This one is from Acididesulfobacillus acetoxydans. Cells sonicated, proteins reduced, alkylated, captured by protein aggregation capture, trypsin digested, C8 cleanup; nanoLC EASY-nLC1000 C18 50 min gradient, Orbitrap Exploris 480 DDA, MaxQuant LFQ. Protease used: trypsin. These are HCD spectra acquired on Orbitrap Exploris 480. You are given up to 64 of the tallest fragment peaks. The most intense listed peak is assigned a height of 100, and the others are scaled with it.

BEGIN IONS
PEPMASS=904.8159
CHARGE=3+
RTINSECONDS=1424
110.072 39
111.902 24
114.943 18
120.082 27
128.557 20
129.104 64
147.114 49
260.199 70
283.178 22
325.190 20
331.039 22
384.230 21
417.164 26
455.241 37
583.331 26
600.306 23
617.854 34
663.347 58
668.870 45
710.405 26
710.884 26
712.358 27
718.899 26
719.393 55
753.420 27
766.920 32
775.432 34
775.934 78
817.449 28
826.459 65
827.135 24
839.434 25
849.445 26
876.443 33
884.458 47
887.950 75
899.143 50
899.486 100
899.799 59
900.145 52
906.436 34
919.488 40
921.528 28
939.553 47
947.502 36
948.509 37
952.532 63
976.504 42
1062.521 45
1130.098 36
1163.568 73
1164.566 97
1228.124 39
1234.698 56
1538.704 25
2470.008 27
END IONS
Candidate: GIFHKDKLPNGQTLTDANVGQW[Dioxidation]IK (strong, 85%)
Chemical formula: C121H190N34O37; Theoretical neutral mass: 2711.4031 Da; Mass error: +8.4 ppm; Bond coverage: 12 of 23; Protein's organism: Acididesulfobacillus acetoxydans; Measured neutral mass: 2711.426 Da
Ion assignments: 1164.566 [y(10) 13C], 1163.568 [y(10)], 260.199 [y(2)], 826.459 [b(7)], 129.104 [y(1)-18], 663.347 [y(5)], 899.143 [precursor-17(3+)], 147.114 [y(1)], 939.553 [b(8)], 1062.521 [y(9)], 110.072 [immonium H], 455.241 [b(4)], 948.509 [y(8) 13C], 947.502 [y(8)], 775.432 [b(14)(2+)], 876.443 [y(7)], 766.920 [b(14)-17(2+)], 817.449 [b(15)-17(2+)], 921.528 [b(8)-18], 120.082 [immonium F], 583.331 [b(5)], 718.899 [b(13)(2+)], 325.190 [internal-LPN]